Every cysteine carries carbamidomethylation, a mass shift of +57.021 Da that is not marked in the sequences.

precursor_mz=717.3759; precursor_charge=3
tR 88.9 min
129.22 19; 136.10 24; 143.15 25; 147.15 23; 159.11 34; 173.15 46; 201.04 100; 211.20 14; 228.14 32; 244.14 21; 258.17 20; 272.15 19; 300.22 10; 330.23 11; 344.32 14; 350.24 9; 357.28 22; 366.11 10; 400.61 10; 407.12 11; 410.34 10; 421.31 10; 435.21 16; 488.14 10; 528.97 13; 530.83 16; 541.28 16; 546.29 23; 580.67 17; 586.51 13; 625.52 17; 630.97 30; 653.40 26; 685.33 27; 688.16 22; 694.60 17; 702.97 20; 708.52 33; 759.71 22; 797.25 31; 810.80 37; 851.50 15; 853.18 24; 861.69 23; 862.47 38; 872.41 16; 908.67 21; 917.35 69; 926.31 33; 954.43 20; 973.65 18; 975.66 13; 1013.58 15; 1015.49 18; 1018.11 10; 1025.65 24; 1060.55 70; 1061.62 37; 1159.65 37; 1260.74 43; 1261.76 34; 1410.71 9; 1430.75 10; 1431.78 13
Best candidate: AEVQEYGITVSTINHTFIK
Confidence: 99%
Calculated mass: 2149.1055 Da
Mass error: +0.2 ppm
Bonds covered: 10 of 18
Precursor neutral mass: 2149.106 Da
Peak annotations: Imm-Y 136.10, y1 147.15, a2 173.15, b2 201.04, a3 272.15, b3 300.22, y3 407.12, y9++ 530.83, y10++ or b11-H2O++ 580.67, y11++ 630.97, y14++ 797.25, y15-H2O++ 853.18, y16++ 926.31, y8 973.65, y17++ 975.66, y9 1060.55, y9 isotope 1061.62, y10 1159.65, y11 1260.74, y11 isotope 1261.76, y13 1430.75

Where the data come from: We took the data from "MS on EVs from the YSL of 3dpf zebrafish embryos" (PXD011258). Derived from Danio rerio. Embryos dissociated with collagenase I; exosomes isolated from supernatant by ultracentrifugation; GFP-trap enrichment; nanoLC C18 100 min gradient on Orbitrap Fusion, HCD with ion trap MS2. Sample details: material: extracellular vesicles. The proteins were cleaved with trypsin. Note that the data were acquired on LTQ Orbitrap with HCD fragmentation. Expect fragment mass errors of up to 0.5 m/z.